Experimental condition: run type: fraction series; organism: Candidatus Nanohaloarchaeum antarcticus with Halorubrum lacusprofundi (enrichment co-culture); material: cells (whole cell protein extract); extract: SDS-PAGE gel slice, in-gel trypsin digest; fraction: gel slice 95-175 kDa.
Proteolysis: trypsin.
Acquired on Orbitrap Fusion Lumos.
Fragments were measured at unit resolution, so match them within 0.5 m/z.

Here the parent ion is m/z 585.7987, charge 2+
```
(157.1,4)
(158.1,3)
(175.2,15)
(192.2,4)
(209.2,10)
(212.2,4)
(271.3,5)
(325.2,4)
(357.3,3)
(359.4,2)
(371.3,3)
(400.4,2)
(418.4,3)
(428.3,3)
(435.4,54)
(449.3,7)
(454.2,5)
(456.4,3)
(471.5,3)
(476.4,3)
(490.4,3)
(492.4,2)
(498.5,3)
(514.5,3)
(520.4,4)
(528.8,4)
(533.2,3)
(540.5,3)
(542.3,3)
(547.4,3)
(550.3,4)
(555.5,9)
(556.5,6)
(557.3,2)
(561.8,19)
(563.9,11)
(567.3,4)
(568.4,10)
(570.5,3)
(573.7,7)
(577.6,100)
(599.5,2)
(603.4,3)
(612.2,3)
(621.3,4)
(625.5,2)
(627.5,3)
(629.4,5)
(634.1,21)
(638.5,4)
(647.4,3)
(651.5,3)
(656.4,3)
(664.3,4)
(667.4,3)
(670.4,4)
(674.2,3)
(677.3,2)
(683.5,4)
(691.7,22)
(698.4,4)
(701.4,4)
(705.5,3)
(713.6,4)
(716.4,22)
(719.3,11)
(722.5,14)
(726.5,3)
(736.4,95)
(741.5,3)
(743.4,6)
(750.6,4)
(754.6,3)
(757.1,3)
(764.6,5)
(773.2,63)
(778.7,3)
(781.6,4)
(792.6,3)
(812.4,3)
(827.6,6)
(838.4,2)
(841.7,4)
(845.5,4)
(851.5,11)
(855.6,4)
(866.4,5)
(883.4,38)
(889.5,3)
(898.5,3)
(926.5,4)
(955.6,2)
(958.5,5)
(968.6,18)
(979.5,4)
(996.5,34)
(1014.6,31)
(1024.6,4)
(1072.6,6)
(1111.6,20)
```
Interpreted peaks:
175.2 → y1
435.4 → y3
550.3 → y4
651.5 → y5
722.5 → y6
851.5 → y7
1014.6 → y8
449.3 → b3
520.4 → b4
621.3 → b5
736.4 → b6
883.4 → b7
996.5 → b8
157.1 → y1-H2O
705.5 → y6-NH3
603.4 → b5-H2O
719.3 → b6-NH3
979.5 → b8-NH3
968.6 → a8
Best candidate: RYEATDFLR
Assignment confidence: high
Molecular formula: C52H79N15O16
Monoisotopic mass: 1169.5829 Da
Precursor error: -0.1 ppm
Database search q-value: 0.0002
Precursor neutral mass: 1169.583 Da